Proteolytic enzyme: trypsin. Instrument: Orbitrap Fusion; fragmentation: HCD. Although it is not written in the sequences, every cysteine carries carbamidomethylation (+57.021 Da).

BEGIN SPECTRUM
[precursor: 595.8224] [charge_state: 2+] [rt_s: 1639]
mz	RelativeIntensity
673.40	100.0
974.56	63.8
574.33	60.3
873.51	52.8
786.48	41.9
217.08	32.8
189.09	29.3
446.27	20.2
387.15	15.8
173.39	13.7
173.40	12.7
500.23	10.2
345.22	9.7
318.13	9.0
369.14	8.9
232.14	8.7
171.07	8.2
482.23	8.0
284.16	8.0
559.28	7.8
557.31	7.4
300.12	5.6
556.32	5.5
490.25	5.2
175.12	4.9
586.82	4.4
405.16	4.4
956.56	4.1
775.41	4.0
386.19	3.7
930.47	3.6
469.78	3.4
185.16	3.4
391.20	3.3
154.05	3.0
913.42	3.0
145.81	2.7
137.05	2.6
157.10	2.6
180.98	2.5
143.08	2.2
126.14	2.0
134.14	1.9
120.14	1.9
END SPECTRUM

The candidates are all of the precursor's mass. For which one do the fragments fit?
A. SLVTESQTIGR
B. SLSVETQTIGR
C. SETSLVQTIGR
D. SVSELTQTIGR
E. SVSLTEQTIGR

Candidate C, SETSLVQTIGR. b and y ions matched: 5 for A, 5 for B, 12 for C, 5 for D and 5 for E.

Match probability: 99%
Peak labels:
175.12	y1+
232.14	y2+
345.22	y3+
446.27	y4+
574.33	y5+
673.40	y6+
786.48	y7+
873.51	y8+
974.56	y9+
217.08	b2+
318.13	b3+
405.16	b4+
556.32	y5-H2O+
557.31	y5-NH3+
956.56	y9-H2O+
300.12	b3-H2O+
387.15	b4-H2O+
500.23	b5-H2O+
189.09	a2+
586.82	precursor-H2O++